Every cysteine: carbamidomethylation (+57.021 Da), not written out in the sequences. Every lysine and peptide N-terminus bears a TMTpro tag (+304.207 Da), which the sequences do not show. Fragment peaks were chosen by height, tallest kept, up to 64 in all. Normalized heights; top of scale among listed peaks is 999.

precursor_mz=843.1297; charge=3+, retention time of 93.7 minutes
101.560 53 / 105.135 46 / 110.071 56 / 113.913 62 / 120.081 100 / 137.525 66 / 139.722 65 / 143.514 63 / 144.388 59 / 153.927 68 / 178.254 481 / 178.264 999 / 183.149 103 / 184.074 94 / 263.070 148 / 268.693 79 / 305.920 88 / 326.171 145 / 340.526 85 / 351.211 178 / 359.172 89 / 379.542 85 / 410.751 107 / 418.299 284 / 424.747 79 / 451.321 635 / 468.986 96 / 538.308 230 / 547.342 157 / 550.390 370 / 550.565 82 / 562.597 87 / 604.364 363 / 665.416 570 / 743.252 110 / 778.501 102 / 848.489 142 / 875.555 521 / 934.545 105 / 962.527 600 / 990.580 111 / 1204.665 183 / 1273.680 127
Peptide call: LEGPFNIESVM[Oxidation]DPIDVK [0.99]
PTMs: oxidation on M11
Formula: C101[13C]14H185N21[15N]4O35S
Precursor error: +5.4 ppm
Intensity explained: 56%
Backbone bonds with an ion: 12 of 16
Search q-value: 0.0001
Observed mass: 2526.367 Da
Identified fragments:
451.321  y1+
550.390  y2+
665.416  y3+
778.501  y4+
875.555  y5+
990.580  y6+
418.299  b1+
547.342  b2+
604.364  b3+
848.489  b5+
962.527  b6+
1204.665  b8+
1273.680  b9-H2O+
263.070  int(M[Oxidation]D)
326.171  int(DPI)
359.172  int(PFN)
120.081  imm F

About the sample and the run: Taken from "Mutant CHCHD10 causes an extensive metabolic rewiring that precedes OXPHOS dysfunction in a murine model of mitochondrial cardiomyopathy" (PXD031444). The sample under study is from Mus musculus. Sample details: material: heart. Proteins were digested with trypsin. Instrument: Orbitrap Fusion Lumos, HCD.